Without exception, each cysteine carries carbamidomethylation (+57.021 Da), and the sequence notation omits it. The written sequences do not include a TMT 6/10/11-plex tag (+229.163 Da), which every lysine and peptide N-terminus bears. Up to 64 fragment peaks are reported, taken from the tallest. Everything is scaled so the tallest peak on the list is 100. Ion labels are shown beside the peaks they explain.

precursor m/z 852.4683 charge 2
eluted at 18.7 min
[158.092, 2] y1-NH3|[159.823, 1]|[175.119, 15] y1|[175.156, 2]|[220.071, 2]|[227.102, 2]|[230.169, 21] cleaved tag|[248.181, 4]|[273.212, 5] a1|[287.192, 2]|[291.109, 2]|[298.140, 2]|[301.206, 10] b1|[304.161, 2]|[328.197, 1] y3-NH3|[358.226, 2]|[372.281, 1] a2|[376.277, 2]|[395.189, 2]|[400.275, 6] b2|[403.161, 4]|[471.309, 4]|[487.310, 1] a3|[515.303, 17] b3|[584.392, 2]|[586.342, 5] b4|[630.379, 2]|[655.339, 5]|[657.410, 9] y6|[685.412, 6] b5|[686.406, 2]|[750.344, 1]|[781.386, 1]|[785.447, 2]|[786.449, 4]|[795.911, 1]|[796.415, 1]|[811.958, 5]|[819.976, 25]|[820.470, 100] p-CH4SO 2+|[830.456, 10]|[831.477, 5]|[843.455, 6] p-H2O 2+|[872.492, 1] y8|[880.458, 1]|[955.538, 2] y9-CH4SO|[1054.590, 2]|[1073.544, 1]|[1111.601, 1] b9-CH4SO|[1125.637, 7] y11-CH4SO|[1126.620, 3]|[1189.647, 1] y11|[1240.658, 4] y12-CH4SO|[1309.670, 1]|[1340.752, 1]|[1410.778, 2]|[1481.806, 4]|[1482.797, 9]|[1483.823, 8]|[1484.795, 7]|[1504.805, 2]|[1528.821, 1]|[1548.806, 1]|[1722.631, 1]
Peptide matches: {"AVDAVM[Oxidation]SQQLAGLR": "99%"}
Modified residues: oxidation on M6
Molecular formula: C69[13C]4H127N20[15N]O23S
Monoisotopic mass: 1702.9239 Da
Precursor error: -1.1 ppm
Explained intensity: 61%
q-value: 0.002
Neutral mass: 1702.922 Da
Stretches of unproven order: S7-Q8, Q9-L13

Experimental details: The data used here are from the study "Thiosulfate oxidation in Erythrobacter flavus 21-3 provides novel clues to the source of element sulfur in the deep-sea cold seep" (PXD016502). In terms of species, the sample is from Qipengyuania flava. Sample details: strain: 21-3; genome: CP032228; material: cells; genotype: wild type; medium: 2216E marine broth in artificial seawater. Digestion of the proteins employed trypsin. Precursors were fragmented using HCD; instrument: Q Exactive Plus.